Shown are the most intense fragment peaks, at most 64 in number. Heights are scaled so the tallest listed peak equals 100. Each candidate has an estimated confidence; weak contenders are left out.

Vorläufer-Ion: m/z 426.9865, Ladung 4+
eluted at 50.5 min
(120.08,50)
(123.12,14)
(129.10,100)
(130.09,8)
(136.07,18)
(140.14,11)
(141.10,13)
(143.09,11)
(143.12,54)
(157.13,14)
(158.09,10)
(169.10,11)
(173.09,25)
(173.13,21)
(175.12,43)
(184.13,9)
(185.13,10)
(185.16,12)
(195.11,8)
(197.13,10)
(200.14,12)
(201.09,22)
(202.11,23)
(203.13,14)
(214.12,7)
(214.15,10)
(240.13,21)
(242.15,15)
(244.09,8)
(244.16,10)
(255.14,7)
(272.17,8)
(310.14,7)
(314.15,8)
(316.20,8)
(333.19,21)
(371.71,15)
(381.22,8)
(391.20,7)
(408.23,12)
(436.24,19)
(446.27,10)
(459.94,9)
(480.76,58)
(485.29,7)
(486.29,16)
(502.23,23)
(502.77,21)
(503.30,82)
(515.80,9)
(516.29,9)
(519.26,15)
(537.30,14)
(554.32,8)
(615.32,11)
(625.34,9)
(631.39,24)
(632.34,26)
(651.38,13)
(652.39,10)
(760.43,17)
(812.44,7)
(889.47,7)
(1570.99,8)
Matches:
1) KFDQLLAEEKGISAR (99%)
Elemental formula: C75H125N21O24 | Calculated mass: 1703.9206 Da | Matched intensity: 50% | Bonds covered: 11 of 14 | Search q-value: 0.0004 | Source protein: Myosin-10 (Myh10, Q61879) | Residues: 1452-1466 | Organism: Mus musculus | Residues whose order the peaks leave open: K1-D3, S13-A14
Peaks accounted for:
120.08: immonium F
157.13: int LA-CO
158.09: y_1-NH3
173.09: int AE-CO
175.12: y_1
185.13: int LA
201.09: int AE
214.15: int QL-CO
242.15: int QL
244.09: int DQ
316.20: y_6 2+
333.19: y_3
371.71: y_7-H2O 2+
391.20: b_3
436.24: y_8-H2O 2+
446.27: y_4
480.76: y_9 2+
485.29: y_5-H2O
502.23: b_4-NH3
503.30: y_5
519.26: b_4
537.30: y_10 2+
631.39: y_6
632.34: b_5
760.43: y_7
889.47: y_8

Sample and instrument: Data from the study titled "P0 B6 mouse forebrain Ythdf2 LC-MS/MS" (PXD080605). Source organism: Mus musculus. Forebrain lysate co-immunoprecipitated with Ythdf2 antibody or IgG on Protein A/G Dynabeads; SDS-PAGE, in-gel reduction, alkylation and trypsin/Lys-C digestion; C18 cleanup; nanoLC (PepMap C18, 50 cm) on a Q Exactive Plus. Sample conditions: strain: C57BL/6; material: forebrain; time: postnatal day 0; genotype: Mettl14 conditional knockout (Nestin-Cre); treatment: Ythdf2 antibody pull-down; extract: co-immunoprecipitation, in-gel digest. Digestion protease: trypsin. The instrument was Q Exactive Plus, and the fragmentation method was HCD.